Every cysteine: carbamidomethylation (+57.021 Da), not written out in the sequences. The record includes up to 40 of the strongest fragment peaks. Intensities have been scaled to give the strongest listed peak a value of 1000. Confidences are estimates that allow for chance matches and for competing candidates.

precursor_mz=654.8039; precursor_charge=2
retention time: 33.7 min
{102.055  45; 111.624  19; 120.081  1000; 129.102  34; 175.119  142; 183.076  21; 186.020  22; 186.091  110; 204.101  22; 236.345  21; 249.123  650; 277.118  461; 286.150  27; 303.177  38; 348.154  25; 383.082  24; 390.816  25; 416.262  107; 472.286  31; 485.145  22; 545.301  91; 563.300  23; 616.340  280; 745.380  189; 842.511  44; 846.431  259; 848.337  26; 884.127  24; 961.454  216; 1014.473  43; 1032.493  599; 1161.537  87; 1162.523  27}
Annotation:
- imm(F), 120.081
- a_2, 249.123
- y_9, 1032.493
- b_2, 277.118
- y_5, 616.340
- y_7, 846.431
- y_8, 961.454
- y_6, 745.380
- y_1, 175.119
- y_3, 416.262
- y_4, 545.301
- y_10, 1161.537
- imm(E), 102.055
- y_2, 303.177
- y_2-NH3, 286.150
- b_3, 348.154
Top hit: FEADTEAELQR (confidence 0.99)
PTMs: none
Monoisotopic mass: 1307.5994 Da
Mass error: -4.7 ppm
Cleavages seen: 10 of 10
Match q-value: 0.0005

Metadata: Protease for the digest: trypsin. Data acquired on Q Exactive.